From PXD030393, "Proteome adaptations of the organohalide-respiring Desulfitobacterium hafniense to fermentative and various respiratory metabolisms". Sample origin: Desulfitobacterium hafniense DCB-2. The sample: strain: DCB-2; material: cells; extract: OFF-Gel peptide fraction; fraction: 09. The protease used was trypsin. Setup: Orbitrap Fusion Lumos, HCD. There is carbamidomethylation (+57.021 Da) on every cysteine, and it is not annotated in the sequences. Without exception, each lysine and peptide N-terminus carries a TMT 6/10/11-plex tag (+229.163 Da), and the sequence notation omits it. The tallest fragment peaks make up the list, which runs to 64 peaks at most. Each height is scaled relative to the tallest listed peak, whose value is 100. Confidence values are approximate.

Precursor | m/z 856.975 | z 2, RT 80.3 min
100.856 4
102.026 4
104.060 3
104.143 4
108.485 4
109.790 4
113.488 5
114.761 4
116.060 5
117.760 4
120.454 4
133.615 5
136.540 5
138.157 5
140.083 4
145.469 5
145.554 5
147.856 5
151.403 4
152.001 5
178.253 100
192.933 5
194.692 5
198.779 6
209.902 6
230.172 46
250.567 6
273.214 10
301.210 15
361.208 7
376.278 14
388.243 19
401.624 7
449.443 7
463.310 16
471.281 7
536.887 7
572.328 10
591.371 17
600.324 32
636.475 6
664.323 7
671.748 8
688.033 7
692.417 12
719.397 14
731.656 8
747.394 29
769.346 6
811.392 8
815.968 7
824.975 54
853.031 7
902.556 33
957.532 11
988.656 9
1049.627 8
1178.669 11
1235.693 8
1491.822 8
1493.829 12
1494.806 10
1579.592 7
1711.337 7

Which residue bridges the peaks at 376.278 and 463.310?
A difference of 87.032 is observed; it matches serine (S), residue mass 87.032.

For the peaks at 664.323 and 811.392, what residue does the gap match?
It works out to 147.069, which fits phenylalanine (F) (residue mass 147.068).

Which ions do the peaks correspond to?
230.172 whole tag, 273.214 a1, 301.210 b1, 376.278 y1, 388.243 b2, 463.310 y2, 471.281 b3-CH4SO, 591.371 y3, 600.324 b4-CH4SO, 664.323 b4, 692.417 y4, 747.394 b5-CH4SO, 811.392 b5, 824.975 precursor-CH4SO 2+, 902.556 y6, 957.532 b7-CH4SO, 1049.627 y7, 1178.669 y8

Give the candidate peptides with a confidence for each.
  ASM(ox)EFPLTQSK (confidence 99%)

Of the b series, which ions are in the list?
b1, b2, b4 and b5.

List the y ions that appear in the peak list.
y1, y2, y3, y4, y6, y7 and y8.

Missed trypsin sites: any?
Count: 0.

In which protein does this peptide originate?
Urocanate reductase (Dhaf_4309, B8FUP4), residues 399 to 409.